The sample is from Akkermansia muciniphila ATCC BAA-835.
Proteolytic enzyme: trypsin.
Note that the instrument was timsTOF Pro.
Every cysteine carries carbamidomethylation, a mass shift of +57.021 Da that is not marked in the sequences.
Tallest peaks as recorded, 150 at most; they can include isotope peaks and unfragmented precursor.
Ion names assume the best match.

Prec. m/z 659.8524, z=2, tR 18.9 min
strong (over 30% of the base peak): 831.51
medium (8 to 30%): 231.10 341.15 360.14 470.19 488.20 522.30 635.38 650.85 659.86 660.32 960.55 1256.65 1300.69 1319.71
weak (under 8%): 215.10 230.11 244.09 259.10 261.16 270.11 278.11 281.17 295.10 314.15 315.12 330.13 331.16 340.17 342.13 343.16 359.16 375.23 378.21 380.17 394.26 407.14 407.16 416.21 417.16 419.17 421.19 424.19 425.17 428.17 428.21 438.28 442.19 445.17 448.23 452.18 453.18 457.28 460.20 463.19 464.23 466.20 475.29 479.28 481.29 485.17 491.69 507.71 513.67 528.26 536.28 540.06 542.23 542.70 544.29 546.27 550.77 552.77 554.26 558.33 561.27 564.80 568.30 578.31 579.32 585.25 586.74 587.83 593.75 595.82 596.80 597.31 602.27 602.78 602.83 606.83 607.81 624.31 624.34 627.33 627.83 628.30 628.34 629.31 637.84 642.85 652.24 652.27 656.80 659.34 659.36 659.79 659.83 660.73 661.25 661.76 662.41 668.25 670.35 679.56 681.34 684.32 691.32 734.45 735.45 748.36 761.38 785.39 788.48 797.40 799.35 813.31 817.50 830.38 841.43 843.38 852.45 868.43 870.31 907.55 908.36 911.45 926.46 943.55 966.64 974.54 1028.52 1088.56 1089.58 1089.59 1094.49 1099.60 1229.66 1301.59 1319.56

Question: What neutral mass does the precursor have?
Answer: (m/z − 1.00728) × 2 = 1317.690 Da.

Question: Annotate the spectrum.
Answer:
mz,ion
375.23,y3 +TVR
522.30,y4 +F
635.38,y5 +L
734.45,y6 +V
831.51,y7 +P
960.55,y8 +E
1089.59,y9 +E
595.82,y10²⁺ +T
624.34,y11²⁺ +G
230.11,b3 +AGT
359.16,b4 +E
488.20,b5 +E
585.25,b6 +P
684.32,b7 +V
797.40,b8 +L
536.28,y9-H2O²⁺
1229.66,y11-H2O
341.15,b4-H2O
470.19,b5-H2O
926.46,b9-H2O
460.20,a5
650.85,precursor-H2O²⁺
659.86,precursor²⁺
231.10,internal TE
342.13,internal TEE-H2O
360.14,internal TEE
417.16,internal GTEE
457.28,internal PVLF
558.33,internal PVLFT
735.45,y6 M+1

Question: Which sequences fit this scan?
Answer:
  AGTEEPVLFTVR 0.99